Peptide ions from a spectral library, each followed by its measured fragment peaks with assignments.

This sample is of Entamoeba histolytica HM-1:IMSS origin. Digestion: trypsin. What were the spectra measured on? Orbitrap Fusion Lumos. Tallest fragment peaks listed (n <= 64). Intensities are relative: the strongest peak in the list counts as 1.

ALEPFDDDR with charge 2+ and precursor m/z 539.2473
120.081 / 0.27 imm F
129.066 / 0.03
129.102 / 0.13
130.086 / 0.05
136.076 / 0.10
143.118 / 0.04
147.113 / 0.09
155.081 / 0.02
157.133 / 0.87 a2
158.092 / 0.02 y1-NH3
173.128 / 0.06
175.119 / 0.25 y1
181.097 / 0.07
182.129 / 0.05
183.113 / 0.07
185.129 / 0.55 b2
185.139 / 0.04
197.129 / 0.02
200.103 / 0.02
200.139 / 0.09
201.123 / 0.05
209.092 / 0.09
215.139 / 0.06 LE-CO internal
217.133 / 0.08 PF-CO internal
228.134 / 0.03
243.134 / 0.04 LE internal
244.166 / 0.03
244.213 / 0.33
245.128 / 0.03 PF internal
251.150 / 0.03
263.103 / 0.02 FD internal
290.146 / 0.30 y2
300.062 / 0.02
300.203 / 0.07
301.059 / 0.02
303.145 / 0.04
314.172 / 0.03 b3
334.138 / 0.04 y5(2+)
366.698 / 0.04
382.664 / 0.24 y6(2+)
383.229 / 0.03
405.173 / 0.14 y3
475.182 / 0.03 PFDD internal
479.297 / 0.02
482.247 / 0.10
520.200 / 0.22 y4
521.320 / 0.02
522.305 / 0.03
534.230 / 0.03
590.207 / 0.02 PFDDD internal
595.331 / 0.07
649.257 / 0.11 y5-H2O
667.268 / 0.31 y5
673.245 / 0.03
732.389 / 0.06
746.311 / 0.03 y6-H2O
747.294 / 0.04 y6-NH3
764.320 / 1.00 y6
766.316 / 0.02
836.425 / 0.02
849.370 / 0.03
875.351 / 0.09 y7-H2O
887.529 / 0.02
893.362 / 0.16 y7
Posterior probability: 0.99

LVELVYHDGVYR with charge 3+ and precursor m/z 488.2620
157.133 / 0.06
159.091 / 0.04
171.113 / 0.05
175.119 / 0.09 y1
183.113 / 0.02
183.149 / 0.08
185.165 / 1.00 a2
197.128 / 0.03
199.180 / 0.06
201.124 / 0.07 VE-CO internal
204.134 / 0.02
209.104 / 0.03
213.160 / 0.23 b2
215.139 / 0.23 EL-CO internal
221.145 / 0.05
225.123 / 0.04 EL-H2O internal
227.175 / 0.02
229.118 / 0.13 VE internal
235.145 / 0.05
243.134 / 0.22 EL internal
244.213 / 0.18
253.093 / 0.04 HD internal
270.180 / 0.03
273.135 / 0.03 YH-CO internal
300.155 / 0.03
300.203 / 0.08
301.129 / 0.06 YH internal
301.151 / 0.02
310.181 / 0.05
318.177 / 0.07
321.155 / 0.03 y2-NH3
338.183 / 0.03 y2
342.202 / 0.12 b3
373.683 / 0.24 y6(2+)
416.157 / 0.02 YHD internal
418.995 / 0.03
431.737 / 0.09
455.215 / 0.17 y7(2+)
465.245 / 0.07
490.268 / 0.03
494.272 / 0.22 y4
504.749 / 0.10 y8(2+)
534.269 / 0.03
561.292 / 0.07 y9(2+)
573.334 / 0.03
583.267 / 0.02
594.288 / 0.10
609.299 / 0.28 y5
616.807 / 0.11 y10-H2O(2+)
619.356 / 0.04
625.811 / 0.06 y10(2+)
647.352 / 0.03
652.330 / 0.03
675.347 / 0.03 y11(2+)
707.376 / 0.03
746.356 / 0.32 y6
750.375 / 0.03
764.393 / 0.53
766.422 / 0.03
862.463 / 0.04
877.478 / 0.06
909.420 / 0.40 y7
1008.489 / 0.15 y8
1121.569 / 0.04 y9
Posterior probability: 0.99

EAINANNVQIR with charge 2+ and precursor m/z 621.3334
129.102 / 0.06
130.086 / 0.02
136.076 / 0.06
143.118 / 0.02
145.097 / 0.06
147.113 / 0.04
155.081 / 0.11
157.133 / 0.05 AI-CO internal
158.092 / 0.06 y1-NH3
173.092 / 0.28 a2
175.119 / 0.23 y1
183.076 / 0.16 b2-H2O
183.113 / 0.03
185.128 / 0.03 AI internal
186.087 / 0.07 NA internal
200.139 / 0.02 IN-CO internal
201.087 / 0.52 b2
228.134 / 0.14 IN internal
232.140 / 0.05
244.213 / 0.07
268.165 / 0.09
288.203 / 0.12 y2
294.180 / 0.02
296.160 / 0.07 b3-H2O
299.171 / 0.04 AIN internal
300.131 / 0.02 NAN internal
300.202 / 0.03
302.150 / 0.04
303.146 / 0.03
314.171 / 0.05 b3
315.132 / 0.05
320.171 / 0.03
333.144 / 0.03
365.182 / 0.05
382.208 / 0.03
399.235 / 0.03 y3-NH3
410.204 / 0.05 b4-H2O
416.262 / 0.20 y3
426.246 / 0.02
452.251 / 0.04
456.242 / 0.02 y8-NH3(2+)
481.241 / 0.08 b5-H2O
513.241 / 0.02
515.330 / 0.13 y4
596.266 / 0.02 b6-NH3
629.372 / 0.20 y5
666.382 / 0.06
726.387 / 0.06 y6-NH3
743.416 / 0.51 y6
754.386 / 0.04
777.414 / 0.02
795.423 / 0.10
797.427 / 0.05 y7-NH3
814.452 / 0.54 y7
824.436 / 0.05
894.441 / 0.05
911.469 / 0.18 y8-NH3
928.494 / 1.00 y8
939.463 / 0.16
1010.453 / 0.03
1024.554 / 0.03 y9-NH3
1041.580 / 0.14 y9
1052.547 / 0.05
1123.585 / 0.03
Posterior probability: 0.99